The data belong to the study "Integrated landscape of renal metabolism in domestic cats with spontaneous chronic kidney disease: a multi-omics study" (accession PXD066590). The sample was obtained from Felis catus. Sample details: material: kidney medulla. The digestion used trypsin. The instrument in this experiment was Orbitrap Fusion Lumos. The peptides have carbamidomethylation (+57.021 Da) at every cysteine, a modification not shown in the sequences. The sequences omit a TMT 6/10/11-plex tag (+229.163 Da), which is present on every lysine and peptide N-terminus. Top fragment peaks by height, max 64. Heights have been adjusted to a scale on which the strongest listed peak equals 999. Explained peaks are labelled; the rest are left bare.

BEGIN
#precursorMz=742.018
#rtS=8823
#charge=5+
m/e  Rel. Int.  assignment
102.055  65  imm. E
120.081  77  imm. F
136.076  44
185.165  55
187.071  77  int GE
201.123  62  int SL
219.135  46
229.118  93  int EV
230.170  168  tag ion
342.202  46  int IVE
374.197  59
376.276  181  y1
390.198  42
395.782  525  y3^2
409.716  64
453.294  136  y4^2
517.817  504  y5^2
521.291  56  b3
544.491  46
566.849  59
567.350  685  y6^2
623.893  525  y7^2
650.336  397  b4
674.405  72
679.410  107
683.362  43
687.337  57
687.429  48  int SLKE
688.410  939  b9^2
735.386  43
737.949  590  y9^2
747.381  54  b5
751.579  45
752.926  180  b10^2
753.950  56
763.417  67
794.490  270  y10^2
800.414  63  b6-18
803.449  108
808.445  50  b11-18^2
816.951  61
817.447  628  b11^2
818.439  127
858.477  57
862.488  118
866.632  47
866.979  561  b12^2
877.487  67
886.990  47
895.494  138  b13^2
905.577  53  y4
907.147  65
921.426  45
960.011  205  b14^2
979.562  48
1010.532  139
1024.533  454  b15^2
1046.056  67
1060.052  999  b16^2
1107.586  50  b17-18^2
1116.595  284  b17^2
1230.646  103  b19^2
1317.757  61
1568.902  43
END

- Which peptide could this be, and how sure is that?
  * SGFEPASLKEEVGEEAIVELVEN[Deamidated]GKK - 99%

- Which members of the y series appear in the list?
  y1, y3, y4, y5, y6, y7, y9 and y10.

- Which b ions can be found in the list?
  b3, b4, b5, b9, b10, b11, b12, b13, b14, b15, b16, b17 and b19.

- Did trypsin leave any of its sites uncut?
  Yes; the enzyme missed 2, after K9 and K25.